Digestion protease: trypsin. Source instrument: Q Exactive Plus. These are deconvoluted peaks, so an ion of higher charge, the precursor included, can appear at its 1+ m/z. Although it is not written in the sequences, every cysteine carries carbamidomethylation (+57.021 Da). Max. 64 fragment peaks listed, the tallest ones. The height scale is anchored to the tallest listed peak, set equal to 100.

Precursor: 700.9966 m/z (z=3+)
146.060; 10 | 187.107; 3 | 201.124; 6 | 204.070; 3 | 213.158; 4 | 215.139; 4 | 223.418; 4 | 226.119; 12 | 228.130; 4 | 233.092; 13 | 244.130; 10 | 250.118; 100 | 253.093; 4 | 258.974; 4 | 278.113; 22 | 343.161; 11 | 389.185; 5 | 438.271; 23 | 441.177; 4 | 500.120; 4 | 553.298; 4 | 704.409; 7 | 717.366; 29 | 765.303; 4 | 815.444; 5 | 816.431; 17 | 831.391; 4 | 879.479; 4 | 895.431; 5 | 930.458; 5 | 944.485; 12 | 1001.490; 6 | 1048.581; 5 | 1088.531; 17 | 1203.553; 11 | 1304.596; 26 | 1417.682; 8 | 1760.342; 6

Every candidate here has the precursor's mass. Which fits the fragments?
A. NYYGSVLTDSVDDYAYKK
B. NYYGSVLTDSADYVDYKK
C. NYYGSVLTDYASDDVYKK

Answer: B
Match counts for b and y ions: 8 for A, 10 for B and 7 for C.

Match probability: 0.99
Labelled peaks:
mz,ion
187.107,int SV
213.158,int VL
215.139,int LT
226.119,int GSV-H2O
244.130,int GSV
250.118,a2+
278.113,b2+
438.271,y3+
441.177,b3+
553.298,y4+
930.458,y7+
1001.490,y8+
1088.531,y9+
1203.553,y10+
1304.596,y11+
1417.682,y12+